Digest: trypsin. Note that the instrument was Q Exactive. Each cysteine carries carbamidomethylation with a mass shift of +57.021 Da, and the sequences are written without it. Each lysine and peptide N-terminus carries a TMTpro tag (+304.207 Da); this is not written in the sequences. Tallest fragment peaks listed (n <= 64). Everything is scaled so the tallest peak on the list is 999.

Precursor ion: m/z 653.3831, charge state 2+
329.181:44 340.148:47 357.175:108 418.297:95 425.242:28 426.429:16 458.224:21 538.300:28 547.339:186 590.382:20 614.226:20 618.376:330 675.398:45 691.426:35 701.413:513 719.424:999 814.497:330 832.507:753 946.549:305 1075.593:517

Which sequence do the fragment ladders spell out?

With a charge of 2+, the precursor at m/z 653.3831 amounts to 1304.752 Da as a neutral molecule.

Reading the b ions from the N-terminus, with a proton (1.007) as the start:
b1 418.297: +417.290 = L/I with the terminal +304.21
b2 547.339: +129.042 = E
b3 618.376: +71.037 = A
b4 719.424: +101.048 = T
b5 832.507: +113.083 = L/I
b6 946.549: +114.042 = N
b7 1075.593: +129.044 = E
Delta mass, final b ion to full peptide (MH+ minus water): 212.16 = a gap consistent with L/I + V

These steps get as far as LEATLNE[212.16], leaving the gaps open. L is written for L/I.

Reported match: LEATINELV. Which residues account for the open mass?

212.16 = LV (calculated 212.152)
Calculated mass 1304.751 Da; observed 1304.752 Da.

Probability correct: 99%
Interpreted peaks:
b1: 418.297
b2: 547.339
b3: 618.376
b4: 719.424
b5: 832.507
b6: 946.549
b7: 1075.593
b4-H2O: 701.413
b5-H2O: 814.497
a3: 590.382
a4: 691.426
internal-TIN: 329.181
internal-INE: 357.175
internal-TINE: 458.224